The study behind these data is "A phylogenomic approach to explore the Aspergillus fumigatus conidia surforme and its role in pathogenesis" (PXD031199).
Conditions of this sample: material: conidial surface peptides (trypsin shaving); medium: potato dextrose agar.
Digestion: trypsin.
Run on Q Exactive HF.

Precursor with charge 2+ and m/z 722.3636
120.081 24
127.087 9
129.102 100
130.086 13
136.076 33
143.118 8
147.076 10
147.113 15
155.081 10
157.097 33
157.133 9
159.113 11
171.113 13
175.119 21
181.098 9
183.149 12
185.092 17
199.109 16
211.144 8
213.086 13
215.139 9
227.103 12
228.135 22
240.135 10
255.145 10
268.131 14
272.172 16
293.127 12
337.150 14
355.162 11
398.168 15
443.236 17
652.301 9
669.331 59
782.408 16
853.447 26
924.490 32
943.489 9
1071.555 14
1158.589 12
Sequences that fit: {"SPTSFAAIPEGNPR": "very strong, 99%"}
Calculated mass: 1442.7154 Da; Mass error: -1.9 ppm; Specificity: one end was not made by the enzyme; Residues whose order the peaks leave open: S1-P2, P9-E10, G11-N12
Fragment annotation: 120.08 = immonium F; 157.10 = a2; 171.11 = internal-PT-CO; 175.12 = y1; 181.10 = internal-PT-H2O; 183.15 = internal-IP-CO; 185.09 = b2; 199.11 = internal-PT; 211.14 = internal-IP; 227.10 = internal-PE; 255.15 = y2-NH3; 268.13 = b3-H2O; 272.17 = y2; 355.16 = b4-H2O; 398.17 = internal-PEGN; 443.24 = y4; 652.30 = y6-NH3; 669.33 = y6; 782.41 = y7; 853.45 = y8; 924.49 = y9; 1071.56 = y10; 1158.59 = y11